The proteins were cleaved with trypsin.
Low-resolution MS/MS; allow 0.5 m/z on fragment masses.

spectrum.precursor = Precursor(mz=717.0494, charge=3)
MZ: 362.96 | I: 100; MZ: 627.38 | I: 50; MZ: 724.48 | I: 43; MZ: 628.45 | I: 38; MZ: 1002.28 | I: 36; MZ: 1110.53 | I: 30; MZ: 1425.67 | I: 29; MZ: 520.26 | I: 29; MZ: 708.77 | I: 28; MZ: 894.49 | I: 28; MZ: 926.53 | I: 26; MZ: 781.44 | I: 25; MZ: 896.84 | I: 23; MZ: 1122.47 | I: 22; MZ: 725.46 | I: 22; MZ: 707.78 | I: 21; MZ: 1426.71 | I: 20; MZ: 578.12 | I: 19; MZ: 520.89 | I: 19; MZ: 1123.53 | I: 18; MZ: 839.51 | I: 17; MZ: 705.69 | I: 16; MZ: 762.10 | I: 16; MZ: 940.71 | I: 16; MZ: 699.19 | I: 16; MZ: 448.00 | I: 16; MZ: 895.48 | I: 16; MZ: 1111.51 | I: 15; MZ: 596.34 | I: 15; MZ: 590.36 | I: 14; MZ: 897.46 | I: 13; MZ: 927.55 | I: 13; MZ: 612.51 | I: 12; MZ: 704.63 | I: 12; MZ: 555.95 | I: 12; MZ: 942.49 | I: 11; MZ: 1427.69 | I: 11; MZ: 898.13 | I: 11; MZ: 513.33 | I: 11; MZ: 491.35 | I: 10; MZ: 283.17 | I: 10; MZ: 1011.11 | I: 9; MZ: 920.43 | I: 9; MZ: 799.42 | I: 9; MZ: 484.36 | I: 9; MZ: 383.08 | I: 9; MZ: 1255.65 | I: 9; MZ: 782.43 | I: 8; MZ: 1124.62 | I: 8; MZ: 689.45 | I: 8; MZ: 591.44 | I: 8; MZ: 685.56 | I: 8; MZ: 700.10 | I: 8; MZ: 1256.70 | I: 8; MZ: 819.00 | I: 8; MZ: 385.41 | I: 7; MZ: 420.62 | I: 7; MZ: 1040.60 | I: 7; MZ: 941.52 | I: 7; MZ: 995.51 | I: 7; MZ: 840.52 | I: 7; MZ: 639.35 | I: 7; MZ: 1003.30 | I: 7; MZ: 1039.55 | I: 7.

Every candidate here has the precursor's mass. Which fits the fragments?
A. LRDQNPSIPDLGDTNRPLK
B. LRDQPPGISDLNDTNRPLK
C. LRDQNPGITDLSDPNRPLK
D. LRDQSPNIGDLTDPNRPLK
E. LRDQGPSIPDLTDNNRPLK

LRDQNPGITDLSDPNRPLK, option C. b and y ions matched to peaks: 11 for A, 11 for B, 26 for C, 14 for D and 10 for E.

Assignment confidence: 99%
Fragment annotation: 362.96 b6^2 or y6^2, 385.41 b3, 448.00 b8^2, 513.33 y4 or b4, 520.26 y9^2, 555.95 b10^2, 578.12 y10^2, 612.51 b11^2, 627.38 y5 or b5, 724.48 y6, 725.46 y6 isotope, 762.10 y14^2 or b14^2, 781.44 b7, 782.43 b7 isotope, 839.51 y7, 840.52 y7 isotope, 894.49 b8, 895.48 b8 isotope, 896.84 b16^2, 926.53 y8, 927.55 y8 isotope, 940.71 y17^2, 995.51 b9, 1002.28 b18^2, 1039.55 y9, 1110.53 b10, 1111.51 b10 isotope, 1255.65 y11, 1256.70 y11 isotope, 1425.67 b13, 1426.71 b13 isotope